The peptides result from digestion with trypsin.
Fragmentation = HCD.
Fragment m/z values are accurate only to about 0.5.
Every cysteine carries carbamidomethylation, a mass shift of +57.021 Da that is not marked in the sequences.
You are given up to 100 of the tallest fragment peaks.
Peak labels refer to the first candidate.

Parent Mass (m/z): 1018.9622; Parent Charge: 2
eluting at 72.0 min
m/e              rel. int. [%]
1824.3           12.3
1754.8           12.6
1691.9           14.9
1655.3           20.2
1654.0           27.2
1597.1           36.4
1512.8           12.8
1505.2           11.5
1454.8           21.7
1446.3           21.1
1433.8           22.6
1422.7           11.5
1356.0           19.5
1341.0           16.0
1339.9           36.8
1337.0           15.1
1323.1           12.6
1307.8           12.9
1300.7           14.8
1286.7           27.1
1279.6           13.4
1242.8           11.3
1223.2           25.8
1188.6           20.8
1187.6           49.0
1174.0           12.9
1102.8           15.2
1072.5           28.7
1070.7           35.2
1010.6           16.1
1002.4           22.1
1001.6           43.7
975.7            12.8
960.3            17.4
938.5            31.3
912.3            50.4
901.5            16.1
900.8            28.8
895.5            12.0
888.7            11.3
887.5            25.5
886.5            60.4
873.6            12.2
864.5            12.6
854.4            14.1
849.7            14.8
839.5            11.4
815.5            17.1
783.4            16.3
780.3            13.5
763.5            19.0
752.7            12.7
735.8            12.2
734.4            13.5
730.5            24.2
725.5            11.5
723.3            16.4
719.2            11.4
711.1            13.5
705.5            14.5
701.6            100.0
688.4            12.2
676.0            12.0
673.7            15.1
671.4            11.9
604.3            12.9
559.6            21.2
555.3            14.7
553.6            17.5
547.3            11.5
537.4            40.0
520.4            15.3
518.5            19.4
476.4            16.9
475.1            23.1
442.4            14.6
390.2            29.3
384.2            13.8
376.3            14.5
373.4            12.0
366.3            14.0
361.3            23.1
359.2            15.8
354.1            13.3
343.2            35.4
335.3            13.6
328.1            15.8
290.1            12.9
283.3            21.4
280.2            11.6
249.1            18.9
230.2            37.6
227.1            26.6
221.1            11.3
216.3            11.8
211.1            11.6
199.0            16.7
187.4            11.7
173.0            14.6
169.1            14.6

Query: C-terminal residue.
Arginine, i.e. R.

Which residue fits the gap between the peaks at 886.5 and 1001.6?
Measured gap 115.1 versus residue mass 115.0: a match to aspartate (D).

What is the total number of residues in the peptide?
18 residues in total.

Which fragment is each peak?
361.3 → y3 +GER
701.6 → y6 +PNE
886.5 → y8 +GQ
1001.6 → y9 +D
1072.5 → y10 +A
1187.6 → y11 +D
1286.7 → y12 +V
1597.1 → y14 +YF
912.3 → y16^2 +PE
187.4 → a2
604.3 → y5 or b5
1433.8 → b13 or y13
887.5 → y8+i
1002.4 → y9+i
1188.6 → y11+i

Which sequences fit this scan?
LTPEYFVDADGQPNEGER (99%)

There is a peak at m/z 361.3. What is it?
The peak at m/z 361.3 comes from y3, that is, the last 3 residues (GER), charge 1+.

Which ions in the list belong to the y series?
y3, y6, y8, y9, y10, y11, y12, y14 and y16.

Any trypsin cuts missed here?
None present.

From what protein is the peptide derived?
Transcription-repair-coupling factor (mfd, Q9RU62), residues 919 to 936.